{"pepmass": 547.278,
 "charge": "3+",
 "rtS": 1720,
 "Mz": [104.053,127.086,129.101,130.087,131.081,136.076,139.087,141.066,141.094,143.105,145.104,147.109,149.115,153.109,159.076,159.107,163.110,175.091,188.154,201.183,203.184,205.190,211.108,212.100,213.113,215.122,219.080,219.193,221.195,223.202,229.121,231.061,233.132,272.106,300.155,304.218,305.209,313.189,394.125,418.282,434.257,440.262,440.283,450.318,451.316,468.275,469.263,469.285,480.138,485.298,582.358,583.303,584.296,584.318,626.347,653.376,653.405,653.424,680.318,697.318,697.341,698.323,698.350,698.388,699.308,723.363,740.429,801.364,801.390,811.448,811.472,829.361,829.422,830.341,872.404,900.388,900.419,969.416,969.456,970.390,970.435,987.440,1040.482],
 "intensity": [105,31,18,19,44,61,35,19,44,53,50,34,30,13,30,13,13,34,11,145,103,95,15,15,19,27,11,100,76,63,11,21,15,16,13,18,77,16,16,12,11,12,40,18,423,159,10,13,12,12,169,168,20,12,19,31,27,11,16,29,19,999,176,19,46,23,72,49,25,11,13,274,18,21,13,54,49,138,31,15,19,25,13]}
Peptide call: [iTRAQ8plex]-YDDMAAAM[Oxidation]K[iTRAQ8plex]
Certainty: low
Competing matches: [iTRAQ8plex]-YDDM[Oxidation]AAAMK[iTRAQ8plex] [low]
Precursor neutral mass: 1638.812 Da
Interpreted peaks under the best match:
* 451.316 = y1
* 740.429 = y4
* 811.472 = y5
* 468.275 = b1
* 583.303 = b2
* 698.323 = b3
* 829.361 = b4
* 900.419 = b5
* 680.318 = b3-H2O
* 440.283 = a1
* 219.080 = internal-AM[Oxidation]
* 231.061 = internal-DD
* 104.053 = immonium M
* 136.076 = immonium Y

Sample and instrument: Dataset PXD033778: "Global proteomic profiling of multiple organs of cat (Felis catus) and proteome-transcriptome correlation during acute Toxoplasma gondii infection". Sample source (organism): Felis catus. Experimental condition: time: 7 days post-infection. Peptides were produced with trypsin as the protease. Measured on TripleTOF 5600.